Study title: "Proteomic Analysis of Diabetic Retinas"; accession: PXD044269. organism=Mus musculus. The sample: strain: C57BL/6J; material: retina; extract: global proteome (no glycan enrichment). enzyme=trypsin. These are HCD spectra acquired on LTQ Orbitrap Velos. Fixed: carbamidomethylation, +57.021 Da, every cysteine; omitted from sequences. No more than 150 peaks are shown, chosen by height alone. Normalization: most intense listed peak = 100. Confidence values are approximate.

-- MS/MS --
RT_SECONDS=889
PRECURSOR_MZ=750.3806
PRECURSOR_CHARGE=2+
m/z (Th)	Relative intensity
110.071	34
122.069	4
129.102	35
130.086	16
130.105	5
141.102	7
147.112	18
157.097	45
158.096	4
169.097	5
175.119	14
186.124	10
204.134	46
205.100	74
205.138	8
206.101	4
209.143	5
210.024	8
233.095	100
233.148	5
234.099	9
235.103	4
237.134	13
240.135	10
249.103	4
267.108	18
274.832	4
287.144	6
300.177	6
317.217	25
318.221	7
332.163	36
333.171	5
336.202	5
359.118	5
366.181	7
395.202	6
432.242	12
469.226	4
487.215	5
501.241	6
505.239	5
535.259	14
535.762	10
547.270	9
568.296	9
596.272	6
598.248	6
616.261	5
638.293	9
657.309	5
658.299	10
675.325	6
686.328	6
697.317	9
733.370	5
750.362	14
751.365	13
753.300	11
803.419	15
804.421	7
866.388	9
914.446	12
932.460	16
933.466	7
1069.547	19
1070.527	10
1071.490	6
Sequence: TMVVHEKQDDLGK, probability 99%
Monoisotopic mass: 1498.7450 Da
Mass error: +1.1 ppm
Intensity explained: 71%
Neutral mass: 1498.747 Da
Stretches of unproven order: T1-M2
What each peak is: imm. H = 110.071, y1-H2O = 129.102, y1-NH3 = 130.086, y1-H2O+i = 130.105, y1 = 147.112, y2-H2O = 186.124, y2 = 204.134, a2 = 205.100, y2+i = 205.138, a2+i = 206.101, b2 = 233.095, b2+i = 234.099, int(VH) = 237.134, int(HE) = 267.108, y3 = 317.217, y3+i = 318.221, b3 = 332.163, int(VVH) = 336.202, int(QDD) = 359.118, int(HEK) = 395.202, y4 = 432.242, int(KQDD) = 487.215, y9(2+) = 535.259, y9(2+)+i = 535.762, y5 = 547.270, b5 = 568.296, y6-H2O = 657.309, y6-NH3 = 658.299, y6 = 675.325, b6 = 697.317, y7 = 803.419, y7+i = 804.421, y8-H2O = 914.446, y8 = 932.460, y8+i = 933.466, y9 = 1069.547